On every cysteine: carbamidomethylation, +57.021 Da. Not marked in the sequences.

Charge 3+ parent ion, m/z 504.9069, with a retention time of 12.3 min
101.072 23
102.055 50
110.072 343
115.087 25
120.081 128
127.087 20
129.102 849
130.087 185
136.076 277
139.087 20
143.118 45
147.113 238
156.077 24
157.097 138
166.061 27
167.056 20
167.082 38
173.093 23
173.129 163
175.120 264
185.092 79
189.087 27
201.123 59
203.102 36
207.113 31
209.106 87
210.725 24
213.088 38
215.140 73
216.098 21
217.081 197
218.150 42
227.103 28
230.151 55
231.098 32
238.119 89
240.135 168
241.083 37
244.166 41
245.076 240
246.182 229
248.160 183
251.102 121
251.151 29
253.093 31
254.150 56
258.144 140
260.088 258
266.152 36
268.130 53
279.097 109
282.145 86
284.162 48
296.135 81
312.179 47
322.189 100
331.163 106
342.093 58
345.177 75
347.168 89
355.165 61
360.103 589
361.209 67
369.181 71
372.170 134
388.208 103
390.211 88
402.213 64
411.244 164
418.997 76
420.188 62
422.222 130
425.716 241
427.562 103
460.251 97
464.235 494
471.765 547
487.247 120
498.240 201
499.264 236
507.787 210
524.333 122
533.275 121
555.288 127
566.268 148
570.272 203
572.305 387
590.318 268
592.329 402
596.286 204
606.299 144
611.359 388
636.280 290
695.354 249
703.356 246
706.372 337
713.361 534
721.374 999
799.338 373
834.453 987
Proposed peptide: GVDEDYIEKSETK (99%)
Formula: C64H101N15O27
Precursor mass error: -0.2 ppm
Protein: thiamine diphosphokinase (PPAR00522_LOCUS13791, A0A7S0YIY0)
Position in protein: 2-14
Precursor neutral mass: 1511.699 Da
Peak labels:
| m/z | ion |
|---|---|
| 147.113 | y(1) +K |
| 248.160 | y(2) +T |
| 464.235 | y(4) +SE |
| 592.329 | y(5) +K |
| 721.374 | y(6) +E |
| 834.453 | y(7) +I |
| 499.264 | y(8)^2 +Y |
| 157.097 | b(2) +GV |
| 130.087 | y(1)-17 |
| 230.151 | y(2)-18 |
| 703.356 | y(6)-18 |
| 139.087 | b(2)-18 |
| 129.102 | a(2) |
| 342.093 | internal DED-18 |
| 345.177 | internal EKS |
| 360.103 | internal DED |
| 102.055 | imm. E |
| 136.076 | imm. Y |

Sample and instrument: This sample is of Polytomella sp. SAG 198.80 origin. Sample details: strain: SAG 198.80; material: cells; medium: HBP medium with butyrate (1 gC/L); time: exponential growth phase. Enzyme used for proteolysis: trypsin. The instrument in this experiment was Q Exactive HF.